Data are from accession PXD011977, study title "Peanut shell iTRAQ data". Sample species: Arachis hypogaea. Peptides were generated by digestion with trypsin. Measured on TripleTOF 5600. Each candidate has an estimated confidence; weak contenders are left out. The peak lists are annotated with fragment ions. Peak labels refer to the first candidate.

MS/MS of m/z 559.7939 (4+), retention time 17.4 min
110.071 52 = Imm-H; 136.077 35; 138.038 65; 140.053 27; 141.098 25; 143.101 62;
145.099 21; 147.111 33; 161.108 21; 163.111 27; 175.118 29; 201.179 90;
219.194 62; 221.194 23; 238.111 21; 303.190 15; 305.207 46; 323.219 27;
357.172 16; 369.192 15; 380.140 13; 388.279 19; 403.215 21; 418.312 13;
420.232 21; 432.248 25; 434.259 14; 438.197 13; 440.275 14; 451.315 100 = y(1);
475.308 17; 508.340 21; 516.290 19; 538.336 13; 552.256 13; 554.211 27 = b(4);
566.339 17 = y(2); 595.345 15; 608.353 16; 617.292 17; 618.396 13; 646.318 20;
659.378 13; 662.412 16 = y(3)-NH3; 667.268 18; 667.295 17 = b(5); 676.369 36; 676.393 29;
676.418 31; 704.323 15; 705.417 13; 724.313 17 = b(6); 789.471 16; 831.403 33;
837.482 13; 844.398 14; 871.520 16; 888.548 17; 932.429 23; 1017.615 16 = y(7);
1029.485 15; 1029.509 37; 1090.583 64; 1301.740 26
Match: [+42.0106]-MEHNLGQGNVPPPGSIDK[+304.2054]
Posterior probability: 90%
Alternative assignments: none in contention
Modified residues: acetylation on the N-terminus and an iTRAQ 8-plex tag on K18
Theoretical neutral mass: 2235.1261 Da
Share of listed intensity explained: 16%
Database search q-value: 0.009
Measured neutral mass: 2235.146 Da
Residues the ladder does not order: M1-N4, Q7-P11, P12-I16